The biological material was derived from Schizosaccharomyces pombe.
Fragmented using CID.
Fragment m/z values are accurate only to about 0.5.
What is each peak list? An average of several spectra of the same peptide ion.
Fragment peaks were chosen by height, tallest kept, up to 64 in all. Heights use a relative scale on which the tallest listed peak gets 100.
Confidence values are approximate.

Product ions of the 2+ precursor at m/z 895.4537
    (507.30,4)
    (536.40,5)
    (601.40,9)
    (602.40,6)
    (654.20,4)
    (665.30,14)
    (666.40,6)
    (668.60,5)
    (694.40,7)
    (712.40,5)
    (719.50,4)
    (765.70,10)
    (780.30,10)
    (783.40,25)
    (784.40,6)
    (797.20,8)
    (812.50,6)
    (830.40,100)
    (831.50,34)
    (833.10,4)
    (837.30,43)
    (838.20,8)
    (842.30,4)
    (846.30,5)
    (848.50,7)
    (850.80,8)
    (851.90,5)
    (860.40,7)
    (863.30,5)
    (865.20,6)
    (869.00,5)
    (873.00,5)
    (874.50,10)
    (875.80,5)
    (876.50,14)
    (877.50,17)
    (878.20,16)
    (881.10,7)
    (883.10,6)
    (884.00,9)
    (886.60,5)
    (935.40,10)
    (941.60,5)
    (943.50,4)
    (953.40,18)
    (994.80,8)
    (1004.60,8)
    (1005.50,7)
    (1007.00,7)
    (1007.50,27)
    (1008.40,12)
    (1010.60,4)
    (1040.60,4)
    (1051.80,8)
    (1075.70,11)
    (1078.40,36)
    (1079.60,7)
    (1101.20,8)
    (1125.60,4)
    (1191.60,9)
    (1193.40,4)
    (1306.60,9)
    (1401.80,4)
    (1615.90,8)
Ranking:
- VGDVLDLAIGGDEM[Oxidation]LTR	0.99
Modifications: oxidation on M14
Protein: E3 ubiquitin-protein ligase pub1 (pub1, Q92462)
Residues: 95-111
Residues the ladder does not order: V1-L5, I9-G10, M14-T16
Fragment matches:
* 837.30 = y7+
* 1078.40 = y10+
* 1007.50 = y9+
* 783.40 = b8+
* 953.40 = b10+
* 665.30 = y5+
* 1008.40 = y9+ isotope
* 935.40 = b10-H2O+
* 780.30 = y6+
* 1191.60 = y11+
* 1306.60 = y12+
* 838.20 = y7+ isotope
* 1615.90 = b16+
* 1079.60 = y10+ isotope
* 694.40 = b7-H2O+
* 666.40 = y5+ isotope
* 784.40 = b8+ isotope
* 886.60 = prec-H2O++
* 712.40 = b7+
* 536.40 = y4+
* 1125.60 = b12+
* 1010.60 = b11+